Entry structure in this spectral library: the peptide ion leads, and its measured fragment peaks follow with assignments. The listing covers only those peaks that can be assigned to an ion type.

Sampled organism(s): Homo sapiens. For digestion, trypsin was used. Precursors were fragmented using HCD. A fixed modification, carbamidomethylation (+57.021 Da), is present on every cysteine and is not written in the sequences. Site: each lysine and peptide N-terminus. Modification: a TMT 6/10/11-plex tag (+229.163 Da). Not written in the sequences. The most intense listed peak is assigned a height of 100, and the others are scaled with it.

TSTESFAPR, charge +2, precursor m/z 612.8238
112.09 15 Imm-R-NH3
120.08 24 Imm-F
158.09 26 y1-NH3
175.12 86 y1
230.17 100 cleaved tag
255.15 29 y2-NH3
272.17 11 y2
331.22 11 b1
648.34 13 b4
735.37 14 b5
Reliability: 0.99